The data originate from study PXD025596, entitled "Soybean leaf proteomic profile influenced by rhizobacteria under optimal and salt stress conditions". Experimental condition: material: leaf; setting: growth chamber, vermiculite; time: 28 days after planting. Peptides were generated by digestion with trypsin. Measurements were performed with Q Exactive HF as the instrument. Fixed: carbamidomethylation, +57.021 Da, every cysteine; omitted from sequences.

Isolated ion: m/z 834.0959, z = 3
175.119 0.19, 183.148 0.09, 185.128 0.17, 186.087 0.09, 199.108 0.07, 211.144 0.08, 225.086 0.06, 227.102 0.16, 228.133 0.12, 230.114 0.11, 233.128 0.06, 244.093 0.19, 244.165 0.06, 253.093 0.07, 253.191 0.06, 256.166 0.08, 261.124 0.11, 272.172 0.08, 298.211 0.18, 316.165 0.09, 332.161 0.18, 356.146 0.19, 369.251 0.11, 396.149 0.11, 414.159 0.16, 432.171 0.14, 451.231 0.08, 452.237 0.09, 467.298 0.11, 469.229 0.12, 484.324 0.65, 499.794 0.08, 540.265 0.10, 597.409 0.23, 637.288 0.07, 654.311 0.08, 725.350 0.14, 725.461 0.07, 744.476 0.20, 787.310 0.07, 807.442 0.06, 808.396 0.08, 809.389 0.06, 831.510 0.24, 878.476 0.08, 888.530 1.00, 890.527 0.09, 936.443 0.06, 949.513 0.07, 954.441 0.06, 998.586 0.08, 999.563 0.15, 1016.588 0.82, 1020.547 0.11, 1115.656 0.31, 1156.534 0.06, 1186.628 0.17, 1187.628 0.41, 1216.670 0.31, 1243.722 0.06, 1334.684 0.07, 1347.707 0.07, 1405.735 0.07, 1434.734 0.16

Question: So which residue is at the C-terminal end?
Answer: It is arginine (R).

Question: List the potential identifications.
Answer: AGDSTPEELANATQVQGSFLPIVR
Conf.: very high
Also possible: nothing close

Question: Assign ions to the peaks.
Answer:
175.119: y1
183.148: int LP-CO
185.128: int LA
186.087: int AN
199.108: int TP
211.144: int LP
227.102: int PE
228.133: int QV
230.114: int TQ
244.093: b3
356.146: int PEE
414.159: b5-H2O
432.171: b5
467.298: y4-NH3
469.229: int PEEL
484.324: y4
499.794: y9-H2O++
540.265: int PEELA
597.409: y5
654.311: int PEELAN
744.476: y6
787.310: b8
831.510: y7
888.530: y8
998.586: y9-H2O
999.563: y9-NH3
1016.588: y9
1115.656: y10
1243.722: y11

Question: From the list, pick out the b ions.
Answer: b3, b5 and b8.

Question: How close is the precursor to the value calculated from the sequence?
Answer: Error +2.1 ppm vs. calculated m/z 834.0941.

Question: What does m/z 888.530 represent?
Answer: Ion y8 is the peak at m/z 888.530: the last 8 residues (GSFLPIVR), charge 1+.